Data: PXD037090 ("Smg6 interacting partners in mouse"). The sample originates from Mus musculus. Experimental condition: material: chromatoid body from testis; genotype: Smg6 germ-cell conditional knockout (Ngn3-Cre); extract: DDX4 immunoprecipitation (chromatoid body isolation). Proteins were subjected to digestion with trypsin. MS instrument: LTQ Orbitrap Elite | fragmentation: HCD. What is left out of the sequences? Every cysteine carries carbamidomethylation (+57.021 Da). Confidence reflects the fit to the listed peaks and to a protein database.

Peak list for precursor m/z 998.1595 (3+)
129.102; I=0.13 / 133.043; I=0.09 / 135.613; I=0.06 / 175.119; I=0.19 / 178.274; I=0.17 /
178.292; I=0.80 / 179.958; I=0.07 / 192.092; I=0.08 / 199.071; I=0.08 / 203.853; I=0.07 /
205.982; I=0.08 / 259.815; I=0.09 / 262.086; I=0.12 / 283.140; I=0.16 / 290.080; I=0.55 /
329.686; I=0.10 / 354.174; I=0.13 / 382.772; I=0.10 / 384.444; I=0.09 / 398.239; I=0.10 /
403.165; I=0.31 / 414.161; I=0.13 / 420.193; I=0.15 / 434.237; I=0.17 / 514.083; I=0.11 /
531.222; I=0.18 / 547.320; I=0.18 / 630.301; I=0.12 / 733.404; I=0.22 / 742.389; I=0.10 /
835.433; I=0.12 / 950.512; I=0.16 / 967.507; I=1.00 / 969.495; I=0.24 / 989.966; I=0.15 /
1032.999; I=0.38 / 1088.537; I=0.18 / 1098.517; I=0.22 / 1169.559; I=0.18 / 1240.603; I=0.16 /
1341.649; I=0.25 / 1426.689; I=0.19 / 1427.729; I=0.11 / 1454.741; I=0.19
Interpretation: CELQVGLQPGQAEQLTASDPHWLTTGR, 99%
PTMs: only the fixed ones
Protein: Damage-control phosphatase ARMT1 (Armt1, A6H630)
Protein positions: 403-429
Measured neutral mass: 2991.457 Da
Order not shown by the fragments: C1-E2, G6-Q8, P9-Q14, S18-D19, P20-H21, T24-G26
Interpreted peaks: 967.507 is y8, 290.080 is b2, 1032.999 is y19++, 403.165 is b3, 1341.649 is y12, 733.404 is y6, 175.119 is y1, 1454.741 is y13, 1169.559 is y10, 531.222 is b4, 547.320 is y5, 1088.537 is y20-NH3++, 434.237 is y4, 283.140 is int QPG, 1240.603 is y11, 354.174 is int PGQA, 630.301 is b5, 262.086 is a2, 398.239 is int LQVG, 133.043 is a1